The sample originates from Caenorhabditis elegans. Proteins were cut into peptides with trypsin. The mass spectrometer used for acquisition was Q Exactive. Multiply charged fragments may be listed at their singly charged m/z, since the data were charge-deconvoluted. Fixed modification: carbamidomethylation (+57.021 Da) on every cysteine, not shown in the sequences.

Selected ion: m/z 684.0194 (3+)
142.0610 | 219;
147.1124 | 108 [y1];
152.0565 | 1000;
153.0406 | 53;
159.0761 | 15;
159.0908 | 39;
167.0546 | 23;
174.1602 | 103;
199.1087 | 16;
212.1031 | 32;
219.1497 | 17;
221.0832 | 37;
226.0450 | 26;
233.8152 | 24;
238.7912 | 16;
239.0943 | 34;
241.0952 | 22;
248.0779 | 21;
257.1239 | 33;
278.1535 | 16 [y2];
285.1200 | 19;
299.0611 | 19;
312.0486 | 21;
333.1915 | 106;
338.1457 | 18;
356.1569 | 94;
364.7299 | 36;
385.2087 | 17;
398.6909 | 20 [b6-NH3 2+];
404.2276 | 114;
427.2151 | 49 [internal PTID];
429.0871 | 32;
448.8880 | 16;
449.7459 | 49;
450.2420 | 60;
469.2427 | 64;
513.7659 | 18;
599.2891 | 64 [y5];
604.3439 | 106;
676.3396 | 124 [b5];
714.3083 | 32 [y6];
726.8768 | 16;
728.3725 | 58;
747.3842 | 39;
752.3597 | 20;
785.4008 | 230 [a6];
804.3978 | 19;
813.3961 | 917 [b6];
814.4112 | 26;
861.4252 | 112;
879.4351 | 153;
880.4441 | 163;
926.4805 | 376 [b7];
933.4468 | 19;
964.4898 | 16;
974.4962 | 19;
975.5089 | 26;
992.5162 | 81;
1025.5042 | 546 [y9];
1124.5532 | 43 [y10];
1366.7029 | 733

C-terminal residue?
Lysine, K.

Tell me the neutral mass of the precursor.
A neutral mass of 2049.036 Da follows from (m/z − 1.00728) × 3.

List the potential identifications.
ERIYNHLVPTIDYSAMK
How sure: 0.99

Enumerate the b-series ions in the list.
b5, b6 and b7.